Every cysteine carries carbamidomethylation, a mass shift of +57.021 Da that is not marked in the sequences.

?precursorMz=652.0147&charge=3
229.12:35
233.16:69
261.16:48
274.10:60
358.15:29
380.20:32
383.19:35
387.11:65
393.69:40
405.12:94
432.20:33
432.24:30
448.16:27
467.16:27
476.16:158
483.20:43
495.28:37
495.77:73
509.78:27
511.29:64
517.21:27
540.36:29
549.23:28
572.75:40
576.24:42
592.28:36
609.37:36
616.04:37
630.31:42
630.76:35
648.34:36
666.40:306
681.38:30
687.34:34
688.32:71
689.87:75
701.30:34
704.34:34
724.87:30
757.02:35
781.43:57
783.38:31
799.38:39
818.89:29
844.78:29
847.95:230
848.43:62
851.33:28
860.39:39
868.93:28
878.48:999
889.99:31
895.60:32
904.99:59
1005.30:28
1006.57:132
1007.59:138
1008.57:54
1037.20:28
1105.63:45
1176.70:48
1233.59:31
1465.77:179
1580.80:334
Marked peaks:
y5	609.37
y6	666.40
y7	781.43
y8	878.48
y9	1006.57
y10	1105.63
y13++	689.87
y14	1465.77
y15	1580.80
b2	261.16
y9-NH3++	495.28
y14-NH3++	724.87
a2	233.16
int ID	229.12
int SDA	274.10
ID: FLIDSSDAVKPDGIAHIR
Chance of being right: 99%
Close rivals: none close
Modifications: none
Elemental formula: C87H140N24O27
Theoretical neutral mass: 1953.0320 Da
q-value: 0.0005
Precursor neutral mass: 1953.022 Da
Order taken from the database: F1-L2, S6-A8, I14-R18

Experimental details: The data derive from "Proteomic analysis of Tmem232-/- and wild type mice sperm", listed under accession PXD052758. Sampled organism(s): Mus musculus. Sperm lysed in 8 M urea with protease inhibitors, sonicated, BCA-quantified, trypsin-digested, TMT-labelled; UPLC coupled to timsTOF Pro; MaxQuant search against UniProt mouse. Digestion enzyme: trypsin. The instrument in this experiment was timsTOF Pro. Fragment peaks have been charge-reduced to 1+ wherever their charge could be determined.